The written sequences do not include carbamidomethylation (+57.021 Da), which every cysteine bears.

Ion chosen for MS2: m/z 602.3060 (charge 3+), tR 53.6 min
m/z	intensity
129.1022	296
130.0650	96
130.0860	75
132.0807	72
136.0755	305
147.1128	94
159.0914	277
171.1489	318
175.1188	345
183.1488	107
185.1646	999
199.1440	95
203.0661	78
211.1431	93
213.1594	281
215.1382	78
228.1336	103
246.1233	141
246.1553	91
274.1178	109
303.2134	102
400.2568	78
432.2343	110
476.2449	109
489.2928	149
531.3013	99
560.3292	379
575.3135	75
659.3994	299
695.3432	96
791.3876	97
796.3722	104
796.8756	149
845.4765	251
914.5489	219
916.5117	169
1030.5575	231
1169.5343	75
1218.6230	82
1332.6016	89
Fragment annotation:
- y1 +R, 175.1188
- y2 +A, 246.1553
- y4 +TE, 476.2449
- y5 +V, 575.3135
- y7 +DT, 791.3876
- b2 +LN, 228.1336
Top candidate: LNTPLVSAAM(ox)DTVTEAR (prob. 0.90)
Modifications: oxidation on M10 | Molecular formula: C75H129N21O28S | Monoisotopic mass: 1803.9037 Da | Precursor error: -4.1 ppm | Matched intensity: 12% | Backbone bonds with an ion: 6 of 16 | Neutral mass: 1803.896 Da

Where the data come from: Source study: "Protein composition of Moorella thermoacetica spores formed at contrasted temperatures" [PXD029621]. The sample under study is from Moorella thermoacetica ATCC 39073. Sample details: strain: ATCC 39073; material: spores; treatment: sporulation at 55 °C; medium: meat liver agar; extract: total spore protein extract. Digestion was done with trypsin. Recorded with HCD fragmentation (instrument: Exactive Plus).